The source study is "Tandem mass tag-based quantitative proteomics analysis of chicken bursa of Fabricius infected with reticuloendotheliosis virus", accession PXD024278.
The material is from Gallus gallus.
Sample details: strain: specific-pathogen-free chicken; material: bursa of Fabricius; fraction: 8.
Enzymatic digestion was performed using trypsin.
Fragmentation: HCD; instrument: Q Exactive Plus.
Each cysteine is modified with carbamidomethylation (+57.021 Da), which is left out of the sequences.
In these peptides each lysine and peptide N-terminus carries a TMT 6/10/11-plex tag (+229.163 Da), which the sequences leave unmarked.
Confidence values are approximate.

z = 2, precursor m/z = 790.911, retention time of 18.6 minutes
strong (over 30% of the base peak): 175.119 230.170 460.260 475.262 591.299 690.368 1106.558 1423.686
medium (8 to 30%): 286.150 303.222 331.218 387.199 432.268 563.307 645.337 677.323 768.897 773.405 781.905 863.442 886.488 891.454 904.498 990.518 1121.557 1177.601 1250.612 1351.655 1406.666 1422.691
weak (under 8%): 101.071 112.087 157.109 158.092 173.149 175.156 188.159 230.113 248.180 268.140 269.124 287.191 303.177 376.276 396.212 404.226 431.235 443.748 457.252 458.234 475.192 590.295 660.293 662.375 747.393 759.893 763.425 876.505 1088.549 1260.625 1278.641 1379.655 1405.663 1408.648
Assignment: TEMVTISDATQR
P(correct): 99%
Formula: C62[13C]4H114N17[15N]O24S | Monoisotopic mass: 1579.8079 Da | Matched intensity: 74% | Bonds covered: 10 of 11 | Source protein: Erythrocyte membrane protein band 4.1 like 2 (EPB41L2, A0A8V0XPT4) | Protein positions: 1080-1091 | Taxon: Gallus gallus
Ion assignments:
175.119	y1 +R
303.177	y2 +Q
404.226	y3 +T
475.262	y4 +A
590.295	y5 +D
677.323	y6 +S
891.454	y8 +TI
990.518	y9 +V
1121.557	y10 +M
1250.612	y11 +E
331.218	b1 +T
460.260	b2 +E
591.299	b3 +M
690.368	b4 +V
904.498	b6 +TI
1106.558	b8 +SD
1177.601	b9 +A
1278.641	b10 +T
157.109	y1-18
158.092	y1-17
286.150	y2-17
387.199	y3-17
457.252	y4-18
458.234	y4-17
660.293	y6-17
773.405	b5-18
886.488	b6-18
1088.549	b8-18
1260.625	b10-18
303.222	a1
432.268	a2
563.307	a3
662.375	a4
876.505	a6
781.905	parent-18^2
230.113	int. TQ
101.071	imm. Q
112.087	imm. R-17
230.170	tag ion